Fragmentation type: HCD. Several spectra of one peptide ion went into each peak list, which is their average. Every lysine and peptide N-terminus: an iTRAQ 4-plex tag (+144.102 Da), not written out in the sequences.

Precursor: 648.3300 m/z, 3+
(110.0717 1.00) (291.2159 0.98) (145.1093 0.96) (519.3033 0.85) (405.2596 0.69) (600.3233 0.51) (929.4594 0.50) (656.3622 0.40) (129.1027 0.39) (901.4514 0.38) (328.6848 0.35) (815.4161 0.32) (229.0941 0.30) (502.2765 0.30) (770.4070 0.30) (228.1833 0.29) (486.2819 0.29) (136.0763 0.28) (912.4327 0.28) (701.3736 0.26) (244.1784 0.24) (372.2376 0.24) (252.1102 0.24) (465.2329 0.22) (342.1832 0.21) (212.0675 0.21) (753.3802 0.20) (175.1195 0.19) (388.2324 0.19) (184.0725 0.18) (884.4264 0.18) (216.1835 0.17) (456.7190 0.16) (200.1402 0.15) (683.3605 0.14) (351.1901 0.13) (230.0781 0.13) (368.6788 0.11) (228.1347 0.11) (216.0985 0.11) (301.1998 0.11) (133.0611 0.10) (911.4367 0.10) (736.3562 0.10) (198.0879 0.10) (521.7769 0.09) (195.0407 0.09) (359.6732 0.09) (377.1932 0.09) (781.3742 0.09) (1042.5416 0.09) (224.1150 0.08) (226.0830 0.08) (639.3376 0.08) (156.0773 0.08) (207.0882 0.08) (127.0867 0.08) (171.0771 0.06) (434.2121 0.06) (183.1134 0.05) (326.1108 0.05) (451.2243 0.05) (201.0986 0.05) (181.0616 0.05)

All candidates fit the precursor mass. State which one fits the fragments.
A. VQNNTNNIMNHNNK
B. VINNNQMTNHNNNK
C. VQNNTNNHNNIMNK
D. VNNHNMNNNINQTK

Candidate A. The counts of b and y ions that match are 16 for A, 6 for B, 9 for C and 3 for D.

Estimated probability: 0.99
Peak identities: 291.2159 -> y1, 405.2596 -> y2, 519.3033 -> y3, 656.3622 -> y4, 328.6848 -> y4++, 770.4070 -> y5, 901.4514 -> y6, 451.2243 -> y6++, 244.1784 -> b1, 372.2376 -> b2, 486.2819 -> b3, 600.3233 -> b4, 701.3736 -> b5, 815.4161 -> b6, 929.4594 -> b7, 1042.5416 -> b8, 388.2324 -> y2-NH3, 502.2765 -> y3-NH3, 639.3376 -> y4-NH3, 753.3802 -> y5-NH3, 377.1932 -> y5-NH3++, 884.4264 -> y6-NH3, 683.3605 -> b5-H2O, 912.4327 -> b7-NH3, 216.1835 -> a1, 198.0879 -> NT-H2O internal, 200.1402 -> NI-CO internal, 201.0986 -> NN-CO internal, 216.0985 -> NT internal, 224.1150 -> NH-CO internal, 228.1347 -> NI internal, 229.0941 -> NN internal, 252.1102 -> NH internal, 342.1832 -> NNI internal, 110.0717 -> imm H, 145.1093 -> cleaved tag